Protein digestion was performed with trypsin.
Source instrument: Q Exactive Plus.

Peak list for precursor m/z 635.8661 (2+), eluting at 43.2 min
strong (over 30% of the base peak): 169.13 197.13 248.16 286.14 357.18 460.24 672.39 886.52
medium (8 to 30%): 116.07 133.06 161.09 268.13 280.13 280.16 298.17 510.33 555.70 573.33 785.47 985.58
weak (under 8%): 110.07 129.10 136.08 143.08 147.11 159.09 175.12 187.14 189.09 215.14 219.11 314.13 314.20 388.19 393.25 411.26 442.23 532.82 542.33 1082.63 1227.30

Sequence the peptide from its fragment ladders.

At charge 2+, a precursor m/z of 635.8661 gives a neutral mass of 1269.718 Da.

y series, reading in from the C-terminus, initial value water plus a proton (19.018):
y1 147.11: +128.09 = K
y2 248.16: +101.05 = T
y4 460.24: +212.08 = maybe D + P; order not shown
y5 573.33: +113.09 = L/I
y6 672.39: +99.06 = V
y7 785.47: +113.08 = L/I
y8 886.52: +101.05 = T
y9 985.58: +99.06 = V
y10 1082.63: +97.05 = P
The last y ion falls 188.09 short of MH+, which corresponds to maybe S + T; order not shown

The b series is read from the N-terminus and starts from a proton (1.007):
b2 189.09: +188.08 = maybe S + T; order not shown
b3 286.14: +97.05 = P

That gives <gap 188.08>PVTLVL<gap 212.08>TK; these steps do not settle the rest. Mass does not tell L from I, so L stands for either.

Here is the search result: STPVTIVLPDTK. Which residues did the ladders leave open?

The gap of 188.08 is ST, calculated 188.080.
The gap of 212.08 is PD, calculated 212.080.
Whole peptide: calculated 1269.718 Da, measured 1269.718.

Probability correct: 99%
Annotated peaks: int(PV-CO) at 169.13, y4 at 460.24, y8 at 886.52, b3 at 286.14, int(PV) at 197.13, y2 at 248.16, y6 at 672.39, int(TPV) at 298.17, a2 at 161.09, y5 at 573.33, int(TPV-H2O) at 280.16, y7 at 785.47, b3-H2O at 268.13, y9 at 985.58, int(PVTIV) at 510.33, y10 at 1082.63, y1-H2O at 129.10, b2 at 189.09, int(PVTI) at 411.26, y10-H2O^2 at 532.82, y4-H2O at 442.23, y1 at 147.11, int(TI) at 215.14, int(VTI) at 314.20, int(PDT) at 314.13, int(TI-CO) at 187.14